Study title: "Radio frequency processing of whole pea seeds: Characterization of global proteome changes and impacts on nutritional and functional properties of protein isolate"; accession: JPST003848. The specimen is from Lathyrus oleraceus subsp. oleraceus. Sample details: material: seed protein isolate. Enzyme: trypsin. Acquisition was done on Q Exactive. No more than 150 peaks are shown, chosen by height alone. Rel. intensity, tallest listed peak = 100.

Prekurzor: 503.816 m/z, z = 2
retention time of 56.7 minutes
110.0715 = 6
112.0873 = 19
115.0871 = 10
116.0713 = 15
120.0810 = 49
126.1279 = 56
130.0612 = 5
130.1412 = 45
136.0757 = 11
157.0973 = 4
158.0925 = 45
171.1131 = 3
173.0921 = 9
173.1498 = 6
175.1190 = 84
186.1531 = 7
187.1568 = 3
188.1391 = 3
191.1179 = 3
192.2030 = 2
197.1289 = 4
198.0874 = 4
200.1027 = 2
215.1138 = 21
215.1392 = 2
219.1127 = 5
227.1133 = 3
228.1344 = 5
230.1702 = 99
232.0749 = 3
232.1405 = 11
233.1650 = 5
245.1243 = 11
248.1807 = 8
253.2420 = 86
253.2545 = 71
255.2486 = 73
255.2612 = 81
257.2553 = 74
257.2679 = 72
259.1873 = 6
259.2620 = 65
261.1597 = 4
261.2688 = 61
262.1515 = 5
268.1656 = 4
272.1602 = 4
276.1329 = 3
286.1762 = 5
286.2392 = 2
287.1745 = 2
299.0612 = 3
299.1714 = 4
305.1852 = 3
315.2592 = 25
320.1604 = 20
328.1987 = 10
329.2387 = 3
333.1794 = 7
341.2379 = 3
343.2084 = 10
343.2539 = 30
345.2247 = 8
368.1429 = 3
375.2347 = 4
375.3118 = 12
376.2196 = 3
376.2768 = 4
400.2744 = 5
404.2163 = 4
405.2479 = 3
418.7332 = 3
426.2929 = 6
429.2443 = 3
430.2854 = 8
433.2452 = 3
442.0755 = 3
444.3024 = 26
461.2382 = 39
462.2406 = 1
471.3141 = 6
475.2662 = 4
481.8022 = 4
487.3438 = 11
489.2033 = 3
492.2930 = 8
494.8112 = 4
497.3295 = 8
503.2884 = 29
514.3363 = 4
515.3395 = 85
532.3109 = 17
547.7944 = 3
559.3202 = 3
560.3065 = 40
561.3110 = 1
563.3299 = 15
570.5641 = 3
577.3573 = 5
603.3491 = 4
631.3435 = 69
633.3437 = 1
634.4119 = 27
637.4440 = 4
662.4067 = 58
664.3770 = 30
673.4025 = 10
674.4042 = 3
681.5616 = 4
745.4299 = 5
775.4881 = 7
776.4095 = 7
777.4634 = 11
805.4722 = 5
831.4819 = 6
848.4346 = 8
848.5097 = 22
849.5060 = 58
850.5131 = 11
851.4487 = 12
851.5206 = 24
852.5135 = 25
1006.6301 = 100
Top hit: (tmt)-LTAFLGR
Assignment confidence: confident
Lower-ranked matches: -
Elemental formula: C44[13C]4H80N11[15N]O11; Share of listed intensity explained: 41%; Bonds covered: 6 of 6; Neutral mass: 1005.617 Da; Residues the ladder does not order: none
Fragment annotation:
- 175.1190: y1
- 232.1405: y2
- 345.2247: y3
- 492.2930: y4
- 563.3299: y5
- 664.3770: y6
- 343.2539: b1
- 444.3024: b2
- 515.3395: b3
- 662.4067: b4
- 775.4881: b5
- 158.0925: y1-17
- 215.1138: y2-17
- 328.1987: y3-17
- 475.2662: y4-17
- 426.2929: b2-18
- 497.3295: b3-18
- 315.2592: a1
- 487.3438: a3
- 634.4119: a4
- 494.8112: parent-18(2+)
- 1006.6301: parent
- 320.1604: int. TAF
- 433.2452: int. TAFL
- 112.0873: imm(R-17)
- 120.0810: imm(F)
- 230.1702: cleaved tag
- 126.1279: tag reporter
- 130.1412: tag reporter